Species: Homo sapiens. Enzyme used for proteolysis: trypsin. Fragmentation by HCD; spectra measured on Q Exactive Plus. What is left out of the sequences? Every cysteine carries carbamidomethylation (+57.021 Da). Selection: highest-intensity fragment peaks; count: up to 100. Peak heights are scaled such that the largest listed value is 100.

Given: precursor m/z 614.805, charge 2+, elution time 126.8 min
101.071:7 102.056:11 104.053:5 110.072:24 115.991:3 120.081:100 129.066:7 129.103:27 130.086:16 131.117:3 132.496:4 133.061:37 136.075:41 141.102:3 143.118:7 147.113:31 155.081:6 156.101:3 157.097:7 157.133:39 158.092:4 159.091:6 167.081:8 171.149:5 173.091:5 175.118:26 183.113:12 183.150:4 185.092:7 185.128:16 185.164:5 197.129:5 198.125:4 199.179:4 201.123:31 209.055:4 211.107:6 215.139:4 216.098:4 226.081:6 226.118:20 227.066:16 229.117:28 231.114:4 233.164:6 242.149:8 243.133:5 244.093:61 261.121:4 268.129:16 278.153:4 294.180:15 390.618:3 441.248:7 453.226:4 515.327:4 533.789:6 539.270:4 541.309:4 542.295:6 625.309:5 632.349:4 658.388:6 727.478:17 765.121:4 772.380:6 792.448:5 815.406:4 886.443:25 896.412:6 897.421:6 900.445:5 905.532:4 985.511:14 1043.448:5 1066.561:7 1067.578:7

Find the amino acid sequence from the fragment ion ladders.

Precursor record: m/z 614.805 | charge 2+ | neutral mass 1227.595 Da.

The y ladder begins at 19.018 (water plus a proton) and is read from the C-terminus:
y1 147.113: +128.095 = K
y2 294.180: +147.067 = F
y3 441.248: +147.068 = F
y4 542.295: +101.047 = T
y6 815.406: +273.111 = a gap consistent with C(+57.02) + L/I, or S + W
y7 886.443: +71.037 = A
y8 985.511: +99.068 = V
From the last y ion to the whole peptide (MH+): 243.09 = a gap consistent with D + Q, or E + N, or G + W

These steps get as far as (243.09 Da)VA(273.111 Da)TFFK, leaving the gaps open.

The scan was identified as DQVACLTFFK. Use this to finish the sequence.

243.09 = DQ (calculated 243.086)
273.111 = C[+57.0215]L (calculated 273.115)
Its calculated mass is 1227.596 Da, and the precursor gives 1227.595.

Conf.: firm
Assignments: 120.08: imm F; 244.09: b2; 147.11: y1; 129.10: y1-H2O; 886.44: y7; 227.07: b2-NH3; 130.09: y1-NH3; 294.18: y2; 985.51: y8; 101.07: imm Q; 441.25: y3; 226.08: b2-H2O; 542.30: y4; 815.41: y6; 216.10: a2